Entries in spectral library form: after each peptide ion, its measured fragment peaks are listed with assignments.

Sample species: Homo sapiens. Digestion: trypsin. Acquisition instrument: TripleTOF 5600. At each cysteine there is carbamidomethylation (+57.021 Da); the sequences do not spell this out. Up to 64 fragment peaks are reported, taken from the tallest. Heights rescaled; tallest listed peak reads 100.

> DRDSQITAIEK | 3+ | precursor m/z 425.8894
84.044 7 E-H2O immonium
86.096 33 L/I immonium
129.102 8 y(1)-H2O
130.085 6 y(1)-NH3
136.077 6
147.112 11 y(1)
197.127 17 IT-H2O internal
215.139 29 IT internal
243.132 23 IE internal
258.142 9 y(2)-H2O
276.149 13
281.165 10 y(5)^2+
292.621 6 b(5)-H2O^2+
294.181 14
296.149 6
301.629 9 b(5)^2+
304.653 6
308.127 13
335.665 10
338.185 12
376.188 24
387.159 7 b(3)
389.241 24 y(3)
408.702 6 b(7)^2+
409.198 7
409.216 17
416.262 9
419.891 13 precursor-H2O^3+
460.282 40 y(4)
473.215 7
474.190 15 b(4)
474.213 8
480.241 6
480.263 7
491.207 9
491.230 24
501.246 9
515.332 13
520.250 9
537.271 11
561.321 100 y(5)
561.343 43
574.246 6
574.272 7
584.248 6 b(5)-H2O
590.333 11
591.287 10
602.260 99 b(5)
603.246 13
608.298 29
609.303 76
654.309 7
674.410 29 y(6)
687.334 7
715.324 10 b(6)
715.353 12
738.319 7
738.334 7
738.351 14
751.347 10
751.375 36
751.409 6
Reliability: 0.99

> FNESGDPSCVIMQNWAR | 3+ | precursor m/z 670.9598
86.097 17 L/I immonium
120.082 15 F immonium
133.041 9
171.109 11
175.118 12 y(1)
201.123 10
217.094 10
229.124 11
236.105 10
245.089 9 b(2)-NH3
246.150 12
246.163 12
249.163 10
260.107 10 CV internal
262.116 22 b(2)
270.180 12
327.127 11
391.164 13 b(3)
432.239 12 y(3)
444.190 9 PSCV internal
461.188 8
546.265 9
546.283 28 y(4)
552.278 9
557.269 10
573.268 9
576.313 8
636.306 9
647.364 13
650.218 22
650.250 21 b(6)
657.308 18 y(5)-NH3
674.339 38 y(5)
674.368 9
681.335 8 y(11)^2+
693.327 14
737.389 11
753.349 15
760.409 9
787.410 8
803.321 9
805.347 37
805.382 100 y(6)
806.405 13
816.323 9 b(8)-H2O
817.307 8 b(8)-NH3
831.434 8
831.476 16
856.391 8
886.315 10
901.428 10 y(7)-NH3
903.348 15
918.415 21
918.454 60 y(7)
918.481 51
959.540 14
977.332 10 b(9)-NH3
994.341 12 b(9)
1017.503 17
1017.533 18 y(8)
1076.407 11 b(10)-NH3
1093.425 15 b(10)
1177.576 8 y(9)
1291.675 8
Reliability: 0.99

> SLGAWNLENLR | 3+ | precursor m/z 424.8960
86.100 22
159.097 13
173.121 7
173.134 22
175.120 6 y(1)
201.123 9 b(2)
228.138 6
258.141 17 b(3)
258.161 8
276.153 6
301.127 6 WN internal
310.137 7
330.187 6
352.165 6
375.231 9
386.239 8
402.247 18 y(3)
402.266 15
403.256 12
427.199 6
451.211 9
464.734 6
472.260 7
497.257 6 b(5)-H2O
513.287 13 y(4)-H2O
515.277 10
527.775 6 y(9)-H2O^2+
531.257 7
531.295 100 y(4)
543.269 6
545.319 12
545.356 10
611.292 10 b(6)-H2O
629.302 12 b(6)
644.367 35 y(5)
644.392 14
645.383 16
654.281 6
658.411 7
697.367 3
707.354 3
708.364 6
724.383 6 b(7)-H2O
725.389 8
734.348 3
741.415 3
742.387 12 b(7)
743.306 9
758.416 13 y(6)
759.422 16
769.363 4
895.459 5
913.437 4
926.504 3
927.454 5 y(7)-NH3
929.385 14
929.499 3
Reliability: 0.99